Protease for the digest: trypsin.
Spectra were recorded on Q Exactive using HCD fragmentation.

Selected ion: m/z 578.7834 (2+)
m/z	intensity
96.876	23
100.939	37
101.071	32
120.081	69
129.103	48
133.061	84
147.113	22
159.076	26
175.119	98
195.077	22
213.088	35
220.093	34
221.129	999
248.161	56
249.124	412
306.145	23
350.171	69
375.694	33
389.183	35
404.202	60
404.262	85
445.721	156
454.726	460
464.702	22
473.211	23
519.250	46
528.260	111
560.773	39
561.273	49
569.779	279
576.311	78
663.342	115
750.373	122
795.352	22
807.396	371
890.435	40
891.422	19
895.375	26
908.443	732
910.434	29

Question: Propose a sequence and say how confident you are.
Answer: TFTGSSGDTKR
Chance of being right: 0.99

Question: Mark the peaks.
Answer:
175.119: y(1)
404.262: y(3)
576.311: y(5)
663.342: y(6)
750.373: y(7)
375.694: y(7)^2
807.396: y(8)
404.202: y(8)^2
908.443: y(9)
454.726: y(9)^2
528.260: y(10)^2
249.124: b(2)
350.171: b(3)
890.435: y(9)-H2O
891.422: y(9)-NH3
445.721: y(9)-H2O^2
519.250: y(10)-H2O^2
389.183: b(4)-H2O
221.129: a(2)
569.779: precursor-H2O^2
159.076: internal TG
306.145: internal FTG
120.081: imm(F)

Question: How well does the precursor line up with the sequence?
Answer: Computed m/z 578.7833, giving +0.2 ppm error.